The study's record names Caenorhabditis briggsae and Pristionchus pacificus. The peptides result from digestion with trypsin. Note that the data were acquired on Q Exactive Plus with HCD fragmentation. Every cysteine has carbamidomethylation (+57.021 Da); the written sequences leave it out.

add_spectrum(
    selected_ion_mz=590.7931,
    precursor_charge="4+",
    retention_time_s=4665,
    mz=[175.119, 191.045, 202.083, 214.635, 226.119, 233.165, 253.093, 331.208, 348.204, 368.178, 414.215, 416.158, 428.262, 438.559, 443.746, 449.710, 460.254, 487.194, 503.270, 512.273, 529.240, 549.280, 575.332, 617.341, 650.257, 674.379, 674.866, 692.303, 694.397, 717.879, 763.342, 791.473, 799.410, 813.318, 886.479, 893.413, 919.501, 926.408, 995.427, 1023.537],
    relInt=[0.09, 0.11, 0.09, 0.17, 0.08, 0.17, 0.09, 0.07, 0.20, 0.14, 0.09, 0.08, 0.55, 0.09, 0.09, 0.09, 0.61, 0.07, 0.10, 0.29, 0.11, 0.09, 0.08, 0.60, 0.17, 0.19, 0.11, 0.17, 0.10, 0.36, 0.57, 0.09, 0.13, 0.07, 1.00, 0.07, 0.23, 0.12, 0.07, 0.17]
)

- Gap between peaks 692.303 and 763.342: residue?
  The match is alanine (A): gap 71.039, residue mass 71.037.

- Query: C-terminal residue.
  Arginine, i.e. R.

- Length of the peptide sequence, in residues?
  20 residues in total.

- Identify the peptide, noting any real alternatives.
  IYHDYAYSNPLHPDVFPGVR
Estimated probability: 99%
Next best: none in contention

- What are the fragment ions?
  y1 175.119, int. SN 202.083, y4(2+) 214.635, int. HD 253.093, y3 331.208, int. PLH 348.204, b3 414.215, int. YHD 416.158, y4 428.262, y8(2+) 443.746, int. HDYA 487.194, y9-18(2+) 503.270, y9(2+) 512.273, b4 529.240, y5 575.332, y11(2+) 617.341, b5 692.303, y13(2+) 717.879, b6 763.342, y14(2+) 799.410, y8 886.479, b15(2+) 893.413, b7 926.408, b8-18 995.427, y9 1023.537